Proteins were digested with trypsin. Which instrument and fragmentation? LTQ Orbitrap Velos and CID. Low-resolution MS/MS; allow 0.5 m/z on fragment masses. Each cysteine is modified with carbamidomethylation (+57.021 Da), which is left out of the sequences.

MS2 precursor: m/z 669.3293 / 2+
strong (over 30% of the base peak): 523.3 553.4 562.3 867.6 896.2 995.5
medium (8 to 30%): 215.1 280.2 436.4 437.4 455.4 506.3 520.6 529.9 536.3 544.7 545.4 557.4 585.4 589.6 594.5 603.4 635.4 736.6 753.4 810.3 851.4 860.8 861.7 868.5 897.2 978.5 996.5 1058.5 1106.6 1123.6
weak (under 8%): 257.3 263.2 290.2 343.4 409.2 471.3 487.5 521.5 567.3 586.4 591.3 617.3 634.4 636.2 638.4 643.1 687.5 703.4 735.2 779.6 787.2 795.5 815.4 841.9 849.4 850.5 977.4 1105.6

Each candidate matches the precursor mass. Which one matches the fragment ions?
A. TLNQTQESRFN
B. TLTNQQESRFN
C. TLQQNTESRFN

The answer is C.

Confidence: 90%
Annotated peaks:
- 215.1: b2
- 263.2: y2-NH3
- 280.2: y2
- 343.4: b3
- 436.4: y3
- 437.4: y3+i
- 471.3: b4
- 506.3: y4-NH3
- 523.3: y4
- 529.9: b9^2
- 553.4: y9-H2O^2
- 557.4: a5
- 562.3: y9^2
- 567.3: b5-H2O
- 585.4: b5
- 603.4: b10^2
- 634.4: y5-H2O
- 635.4: y5-NH3
- 636.2: y5-NH3+i
- 753.4: y6
- 815.4: b7
- 849.4: y7-H2O
- 850.5: y7-NH3
- 867.6: y7
- 868.5: y7+i
- 978.5: y8-NH3
- 995.5: y8
- 996.5: y8+i
- 1058.5: b9
- 1105.6: y9-H2O
- 1106.6: y9-NH3
- 1123.6: y9